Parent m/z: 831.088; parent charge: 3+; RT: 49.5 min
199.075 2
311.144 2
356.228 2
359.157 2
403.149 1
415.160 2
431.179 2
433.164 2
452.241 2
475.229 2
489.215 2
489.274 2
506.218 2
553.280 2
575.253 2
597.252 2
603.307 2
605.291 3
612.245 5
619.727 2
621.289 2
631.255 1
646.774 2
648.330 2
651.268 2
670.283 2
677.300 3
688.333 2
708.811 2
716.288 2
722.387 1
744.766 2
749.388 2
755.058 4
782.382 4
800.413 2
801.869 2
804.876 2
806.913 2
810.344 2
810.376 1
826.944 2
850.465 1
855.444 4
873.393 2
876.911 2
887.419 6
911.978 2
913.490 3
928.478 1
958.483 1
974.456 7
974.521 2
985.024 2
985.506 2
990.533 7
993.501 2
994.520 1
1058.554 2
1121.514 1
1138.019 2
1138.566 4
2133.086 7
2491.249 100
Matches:
* TEQFYLGGKYNTVSGKLSNADAK, 0.90
Intensity explained: 57%; Cleavages seen: 8 of 22; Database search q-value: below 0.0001; From protein: Porin (SAMN05444388_101124, A0A1M5FVJ1); Organism: Flavobacterium johnsoniae; Order taken from the database: T1-Q3, G8-V13, G15-L17, S18-K23
Peak assignments:
y6+: 605.291
y9++: 452.241
y10+: 990.533
y16++: 826.944
y17++: 855.444
y18++: 911.978
y19++: 993.501
y20+: 2133.086
b3+: 359.157
b4+: 506.218
b6+: 782.382
y19-NH3++: 985.024
y20-NH3++: 1058.554
b5-H2O+: 651.268
precursor+: 2491.249

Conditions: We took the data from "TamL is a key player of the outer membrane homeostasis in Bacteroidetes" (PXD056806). Taxon: Flavobacterium johnsoniae. Experimental condition: medium: CYE medium. The proteins were cleaved with trypsin. MS/MS acquired on timsTOF Pro.